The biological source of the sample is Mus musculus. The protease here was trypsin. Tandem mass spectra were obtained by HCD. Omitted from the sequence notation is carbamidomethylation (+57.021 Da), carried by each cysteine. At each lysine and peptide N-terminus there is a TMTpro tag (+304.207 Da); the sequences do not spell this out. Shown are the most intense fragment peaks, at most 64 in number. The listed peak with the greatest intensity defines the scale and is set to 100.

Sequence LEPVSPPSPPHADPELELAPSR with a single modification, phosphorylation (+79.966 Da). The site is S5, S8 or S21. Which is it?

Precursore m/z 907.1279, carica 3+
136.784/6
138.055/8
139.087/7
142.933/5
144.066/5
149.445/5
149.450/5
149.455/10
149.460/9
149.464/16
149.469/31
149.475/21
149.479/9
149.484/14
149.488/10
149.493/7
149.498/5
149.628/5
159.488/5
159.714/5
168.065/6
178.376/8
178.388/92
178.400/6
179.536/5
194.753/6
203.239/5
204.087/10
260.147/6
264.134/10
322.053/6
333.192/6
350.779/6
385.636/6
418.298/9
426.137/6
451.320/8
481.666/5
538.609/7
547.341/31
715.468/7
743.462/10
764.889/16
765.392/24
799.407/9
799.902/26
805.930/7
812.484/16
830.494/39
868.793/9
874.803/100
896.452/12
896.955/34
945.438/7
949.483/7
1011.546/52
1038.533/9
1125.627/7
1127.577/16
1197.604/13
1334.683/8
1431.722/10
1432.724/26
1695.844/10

The modification sits at S8, so the peptide is LEPVSPPS(ph)PPHADPELELAPSR. Checked against b5 at 830.494 and y17^2+ at 945.438: S8 fits, no fit for S5. Putting the modification on S8 matches y14^2+ at 764.889, y9 at 1011.546 and y11 at 1197.604; putting it on S21 does not.

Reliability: 0.98
Peak identities: y9 = 1011.55 | y11 = 1197.60 | y13 = 1431.72 | y14^2+ = 764.89 | y17^2+ = 945.44 | b1 = 418.30 | b2 = 547.34 | b4 = 743.46 | b5 = 830.49 | y15-98^2+ = 799.41 | b5-18 = 812.48 | b13-98^2+ = 805.93 | a4 = 715.47 | y14^2+ iso1 = 765.39